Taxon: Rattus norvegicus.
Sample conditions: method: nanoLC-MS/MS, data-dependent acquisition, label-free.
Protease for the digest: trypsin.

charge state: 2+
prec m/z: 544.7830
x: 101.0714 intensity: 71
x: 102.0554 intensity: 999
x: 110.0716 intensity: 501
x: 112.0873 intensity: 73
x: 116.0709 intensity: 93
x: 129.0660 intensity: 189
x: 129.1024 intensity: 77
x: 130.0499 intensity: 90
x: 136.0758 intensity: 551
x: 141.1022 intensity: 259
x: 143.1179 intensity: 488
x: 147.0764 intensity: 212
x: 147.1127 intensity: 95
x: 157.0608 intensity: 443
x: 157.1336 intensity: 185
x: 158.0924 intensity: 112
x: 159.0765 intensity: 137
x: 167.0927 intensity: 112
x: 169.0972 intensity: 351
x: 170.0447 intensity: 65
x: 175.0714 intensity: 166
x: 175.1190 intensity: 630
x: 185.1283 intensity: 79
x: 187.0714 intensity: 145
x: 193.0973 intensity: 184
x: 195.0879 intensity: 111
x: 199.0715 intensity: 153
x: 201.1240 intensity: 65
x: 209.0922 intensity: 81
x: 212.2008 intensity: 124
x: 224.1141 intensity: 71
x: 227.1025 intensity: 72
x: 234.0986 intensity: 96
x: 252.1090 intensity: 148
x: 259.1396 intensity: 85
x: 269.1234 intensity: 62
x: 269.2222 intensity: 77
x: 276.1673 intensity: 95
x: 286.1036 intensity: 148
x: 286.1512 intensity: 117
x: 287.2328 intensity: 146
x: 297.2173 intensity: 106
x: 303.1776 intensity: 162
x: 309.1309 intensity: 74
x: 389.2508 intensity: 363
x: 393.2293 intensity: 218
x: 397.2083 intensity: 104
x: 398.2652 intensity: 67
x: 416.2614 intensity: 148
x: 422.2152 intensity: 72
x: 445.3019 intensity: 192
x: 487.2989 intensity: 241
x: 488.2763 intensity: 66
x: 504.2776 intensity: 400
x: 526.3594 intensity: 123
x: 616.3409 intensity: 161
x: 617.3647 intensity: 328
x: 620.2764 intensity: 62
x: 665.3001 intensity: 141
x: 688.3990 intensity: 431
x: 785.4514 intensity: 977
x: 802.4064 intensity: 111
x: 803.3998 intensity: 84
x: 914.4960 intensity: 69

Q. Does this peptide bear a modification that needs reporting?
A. No, none.

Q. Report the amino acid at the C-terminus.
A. Arginine (R)

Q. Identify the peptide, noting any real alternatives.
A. SSEPAIDLTR (confident)

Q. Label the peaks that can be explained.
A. imm(E) 102.0554, imm(R-NH3) 112.0873, a_2 147.0764, b_2-H2O 157.0608, y_1-NH3 158.0924, b_2 175.0714, y_1 175.1190, y_2-NH3 259.1396, y_2 276.1673, b_3-H2O 286.1036, y_3 389.2508, y_7++ 393.2293, int PAID 397.2083, y_4 504.2776, y_5 617.3647, y_6 688.3990, y_7 785.4514, y_8 914.4960

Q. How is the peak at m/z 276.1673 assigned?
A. The peak at m/z 276.1673 is y_2: the last 2 residues (TR), charge 1+.

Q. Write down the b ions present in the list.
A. b2.

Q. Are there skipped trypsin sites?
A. Missed cleavages: none.

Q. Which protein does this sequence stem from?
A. Pancreatic secretory granule membrane major glycoprotein GP2 (Gp2, P19218), residues 477 to 486; number of other genes with the same peptide: 1.